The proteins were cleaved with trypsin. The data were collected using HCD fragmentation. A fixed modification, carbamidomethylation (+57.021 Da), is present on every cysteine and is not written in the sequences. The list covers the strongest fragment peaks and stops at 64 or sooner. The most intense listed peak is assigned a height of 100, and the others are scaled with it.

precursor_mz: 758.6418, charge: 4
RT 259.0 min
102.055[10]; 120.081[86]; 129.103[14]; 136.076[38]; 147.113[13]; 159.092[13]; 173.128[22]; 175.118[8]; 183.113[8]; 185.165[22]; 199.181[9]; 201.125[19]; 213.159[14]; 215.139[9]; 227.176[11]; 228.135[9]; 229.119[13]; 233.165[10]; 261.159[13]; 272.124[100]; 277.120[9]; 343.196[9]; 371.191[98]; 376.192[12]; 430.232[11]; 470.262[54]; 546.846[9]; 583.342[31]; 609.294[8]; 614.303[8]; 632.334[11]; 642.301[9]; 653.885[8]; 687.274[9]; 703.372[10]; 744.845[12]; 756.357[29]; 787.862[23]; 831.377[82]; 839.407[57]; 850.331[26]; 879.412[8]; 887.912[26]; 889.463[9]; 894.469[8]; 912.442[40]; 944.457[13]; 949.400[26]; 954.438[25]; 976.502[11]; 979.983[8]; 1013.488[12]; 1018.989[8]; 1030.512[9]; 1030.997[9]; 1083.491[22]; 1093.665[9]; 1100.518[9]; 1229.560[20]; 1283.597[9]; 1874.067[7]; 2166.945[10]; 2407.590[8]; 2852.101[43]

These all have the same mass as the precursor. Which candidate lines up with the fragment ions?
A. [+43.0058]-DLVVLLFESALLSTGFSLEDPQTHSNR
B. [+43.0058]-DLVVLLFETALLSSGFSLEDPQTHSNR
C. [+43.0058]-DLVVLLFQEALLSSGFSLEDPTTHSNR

Chosen: B ([+43.0058]-DLVVLLFETALLSSGFSLEDPQTHSNR). How many b and y ions match? 13 for A, 18 for B and 8 for C.

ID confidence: 99%
Assigned peaks:
272.124 b2
371.191 b3
120.081 F immonium
831.377 y15²⁺
839.407 y7
470.262 b4
583.342 b5
887.912 y16²⁺
954.438 y8
787.862 y14²⁺
1083.491 y9
185.165 internal LV-CO
173.128 internal LS-CO
201.125 internal LS
213.159 internal LV
944.457 y17²⁺
261.159 internal LF
376.192 y3
227.176 internal LL
233.165 internal LF-CO
102.055 E immonium
642.301 y11²⁺
277.120 internal FE
199.181 internal LL-CO
1030.512 y19²⁺
343.196 a3
1283.597 y11
175.118 y1
614.303 y5
979.983 y18²⁺
183.113 internal LS-H2O
879.412 y16-NH3²⁺